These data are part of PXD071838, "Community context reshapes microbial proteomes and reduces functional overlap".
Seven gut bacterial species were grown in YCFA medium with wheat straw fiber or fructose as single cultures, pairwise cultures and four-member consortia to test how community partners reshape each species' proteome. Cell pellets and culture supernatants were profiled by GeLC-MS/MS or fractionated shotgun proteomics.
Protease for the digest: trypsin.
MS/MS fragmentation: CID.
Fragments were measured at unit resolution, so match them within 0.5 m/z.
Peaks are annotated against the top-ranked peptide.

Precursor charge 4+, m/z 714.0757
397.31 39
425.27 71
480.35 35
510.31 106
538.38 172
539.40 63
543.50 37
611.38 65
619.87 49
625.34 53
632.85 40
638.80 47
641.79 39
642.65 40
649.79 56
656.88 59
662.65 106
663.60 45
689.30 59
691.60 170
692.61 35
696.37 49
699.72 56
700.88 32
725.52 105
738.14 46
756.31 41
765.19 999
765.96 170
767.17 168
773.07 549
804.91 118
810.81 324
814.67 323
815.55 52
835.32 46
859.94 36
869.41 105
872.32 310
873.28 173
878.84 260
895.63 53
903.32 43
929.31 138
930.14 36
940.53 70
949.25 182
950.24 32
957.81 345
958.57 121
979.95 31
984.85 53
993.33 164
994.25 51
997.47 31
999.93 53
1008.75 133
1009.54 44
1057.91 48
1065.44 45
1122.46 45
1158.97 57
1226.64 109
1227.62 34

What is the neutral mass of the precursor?
(m/z − 1.00728) × 4 = 2852.274 Da.

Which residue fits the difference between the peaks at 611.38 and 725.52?
Subtraction gives 114.14, which matches the residue mass of asparagine (N) (114.04).

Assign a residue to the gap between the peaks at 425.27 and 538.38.
The spacing of 113.11 matches leucine or isoleucine (L/I), whose residue mass is 113.08.

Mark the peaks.
y4+ (480.35) | y5+ (611.38) | y6+ (725.52) | y8+ (895.63) | y12++ (691.60) | y13++ (765.19) | y14++ (814.67) | y15++ (872.32) | y16++ (929.31) | y17++ (957.81) | y18++ (993.33) | y18+++ (662.65) | y21+++ (773.07) | y22+++ (810.81) | y24+++ (878.84) | b4+ (425.27) | b5+ (538.38) | b6+ (625.34) | b8+ (869.41) | b9+ (940.53) | b10+ (997.47) | b12+ (1226.64) | b19++ (1008.75) | a4+ (397.31) | y13+++ or a5+ (510.31) | b5+ isotope (539.40) | b12+ isotope (1227.62)

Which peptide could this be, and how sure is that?
GYGFISDEAGNDVFVHYSGLNMEGFK
Match confidence: confident

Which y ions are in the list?
y4, y5, y6, y8, y12, y13, y14, y15, y16, y17, y18, y21, y22 and y24.

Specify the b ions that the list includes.
b4, b5, b6, b8, b9, b10, b12 and b19.

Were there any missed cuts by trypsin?
No, none.